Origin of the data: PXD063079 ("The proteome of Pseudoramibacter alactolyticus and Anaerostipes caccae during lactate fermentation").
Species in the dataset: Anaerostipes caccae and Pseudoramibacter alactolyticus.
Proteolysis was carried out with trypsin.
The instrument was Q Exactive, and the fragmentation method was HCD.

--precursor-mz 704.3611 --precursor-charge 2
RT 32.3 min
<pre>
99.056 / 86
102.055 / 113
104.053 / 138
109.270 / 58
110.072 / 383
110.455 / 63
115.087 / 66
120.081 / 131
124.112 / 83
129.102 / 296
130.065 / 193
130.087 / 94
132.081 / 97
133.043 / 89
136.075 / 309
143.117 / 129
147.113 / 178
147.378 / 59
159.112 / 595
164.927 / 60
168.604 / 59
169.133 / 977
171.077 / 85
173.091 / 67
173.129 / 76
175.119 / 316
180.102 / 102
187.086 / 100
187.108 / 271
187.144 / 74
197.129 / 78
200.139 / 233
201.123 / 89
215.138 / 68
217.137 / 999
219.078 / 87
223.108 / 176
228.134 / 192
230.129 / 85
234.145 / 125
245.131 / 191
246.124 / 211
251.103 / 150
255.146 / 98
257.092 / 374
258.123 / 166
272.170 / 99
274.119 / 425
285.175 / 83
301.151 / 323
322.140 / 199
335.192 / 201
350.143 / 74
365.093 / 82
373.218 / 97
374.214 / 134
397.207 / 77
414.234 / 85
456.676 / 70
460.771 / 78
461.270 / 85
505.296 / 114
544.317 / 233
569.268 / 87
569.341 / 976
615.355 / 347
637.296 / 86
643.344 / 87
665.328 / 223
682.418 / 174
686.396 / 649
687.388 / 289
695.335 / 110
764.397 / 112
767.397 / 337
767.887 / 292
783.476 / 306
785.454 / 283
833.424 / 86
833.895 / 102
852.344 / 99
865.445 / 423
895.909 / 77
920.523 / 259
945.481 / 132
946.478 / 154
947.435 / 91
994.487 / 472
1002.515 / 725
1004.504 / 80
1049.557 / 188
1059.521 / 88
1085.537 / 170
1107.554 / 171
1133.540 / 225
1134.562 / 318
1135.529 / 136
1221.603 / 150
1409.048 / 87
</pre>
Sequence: SVNLETVC[Carbamidomethyl]GITSK, 99%
Mass error: +0.1 ppm; Intensity explained: 20%; Cleavages seen: 10 of 12; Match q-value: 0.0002
Ions assigned:
E immonium	102.055
y1-H2O	129.102
y1-NH3	130.087
C(cam) immonium	133.043
y1	147.113
a2	159.112
b2	187.108
y2	234.145
b3	301.151
y3	335.192
b4-NH3	397.207
b4	414.234
y5	505.296
y6	665.328
y7	764.397
y8	865.445
y9	994.487
y11	1221.603
Likely also present: AWM[Oxidation]GC[Carbamidomethyl]VAAGIAQR, charge 2, m/z 703.84; its peaks: y1 175.119, b2 258.123, y3 374.214, y5 544.317, y6 615.355, y7 686.396, y10 1002.515